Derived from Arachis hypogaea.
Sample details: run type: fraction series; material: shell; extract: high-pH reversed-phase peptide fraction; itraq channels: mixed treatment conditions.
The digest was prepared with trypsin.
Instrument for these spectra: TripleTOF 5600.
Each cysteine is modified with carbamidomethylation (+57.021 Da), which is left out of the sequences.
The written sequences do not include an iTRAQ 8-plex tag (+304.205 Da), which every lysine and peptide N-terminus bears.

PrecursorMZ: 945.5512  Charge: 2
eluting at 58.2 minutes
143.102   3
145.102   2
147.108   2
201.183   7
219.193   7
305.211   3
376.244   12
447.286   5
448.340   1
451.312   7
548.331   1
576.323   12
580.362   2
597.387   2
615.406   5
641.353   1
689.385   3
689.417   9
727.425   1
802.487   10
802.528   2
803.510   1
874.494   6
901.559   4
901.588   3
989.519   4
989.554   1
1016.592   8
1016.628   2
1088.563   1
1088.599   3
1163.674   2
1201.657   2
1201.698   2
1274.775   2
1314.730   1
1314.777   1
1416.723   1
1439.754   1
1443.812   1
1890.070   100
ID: AAEILVDFFEK - 99%
Theoretical neutral mass: 1889.0760 Da
Precursor error: +6.3 ppm
Share of listed intensity explained: 79%
Bond coverage: 10 of 10
What each peak is: 451.312 -> y1, 580.362 -> y2, 727.425 -> y3, 874.494 -> y4, 989.519 -> y5, 1088.599 -> y6, 1201.657 -> y7, 1314.777 -> y8, 1443.812 -> y9, 376.244 -> b1, 447.286 -> b2, 576.323 -> b3, 689.417 -> b4, 802.487 -> b5, 901.559 -> b6, 1016.592 -> b7, 1163.674 -> b8, 1439.754 -> b10, 548.331 -> a3, 1890.070 -> p, 305.211 -> intact tag